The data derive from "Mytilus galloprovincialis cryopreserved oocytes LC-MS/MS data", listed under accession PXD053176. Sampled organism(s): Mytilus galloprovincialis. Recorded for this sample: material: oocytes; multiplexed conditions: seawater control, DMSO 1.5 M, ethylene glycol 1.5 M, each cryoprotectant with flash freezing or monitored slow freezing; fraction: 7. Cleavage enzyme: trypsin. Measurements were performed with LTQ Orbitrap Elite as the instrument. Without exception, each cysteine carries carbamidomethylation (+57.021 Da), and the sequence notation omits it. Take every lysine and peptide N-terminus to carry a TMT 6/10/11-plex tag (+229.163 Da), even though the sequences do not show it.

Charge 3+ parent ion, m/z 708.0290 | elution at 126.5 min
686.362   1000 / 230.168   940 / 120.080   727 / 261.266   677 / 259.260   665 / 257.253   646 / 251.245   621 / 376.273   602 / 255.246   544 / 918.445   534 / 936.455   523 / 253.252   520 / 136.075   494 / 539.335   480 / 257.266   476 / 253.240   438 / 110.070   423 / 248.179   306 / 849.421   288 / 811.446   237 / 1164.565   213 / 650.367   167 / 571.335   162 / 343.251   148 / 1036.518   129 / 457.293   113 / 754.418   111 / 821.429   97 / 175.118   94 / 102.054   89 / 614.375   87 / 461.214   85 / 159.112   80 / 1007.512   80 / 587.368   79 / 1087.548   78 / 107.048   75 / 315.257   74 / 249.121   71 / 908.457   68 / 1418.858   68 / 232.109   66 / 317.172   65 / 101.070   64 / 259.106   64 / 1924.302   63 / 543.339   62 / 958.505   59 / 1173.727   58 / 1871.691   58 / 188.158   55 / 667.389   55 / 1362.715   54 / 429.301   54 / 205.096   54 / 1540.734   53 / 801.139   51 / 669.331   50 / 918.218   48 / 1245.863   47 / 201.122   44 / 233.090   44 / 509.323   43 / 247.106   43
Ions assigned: 376.273 = y1; 539.335 = y2; 667.389 = y3; 754.418 = y4; 811.446 = y5; 958.505 = y6; 1087.548 = y7; 343.251 = b1; 457.293 = b2; 571.335 = b3; 686.362 = b4; 849.421 = b5; 936.455 = b6; 1164.565 = b8; 650.367 = y3-NH3; 669.331 = b4-NH3; 918.445 = b6-H2O; 315.257 = a1; 429.301 = a2; 543.339 = a3; 821.429 = a5; 908.457 = a6; 205.096 = FG internal; 101.070 = immonium Q; 102.054 = immonium E; 120.080 = immonium F; 136.075 = immonium Y; 230.168 = intact tag
Proposed peptide: LNNDYSVEFGSQYK (very strong)
Formula: C90[13C]8H146N20[15N]2O30
Calculated monoisotopic mass: 2121.0784 Da
Error: -6.2 ppm
Intensity explained: 52%
Neutral mass: 2121.065 Da
Order not shown by the fragments: none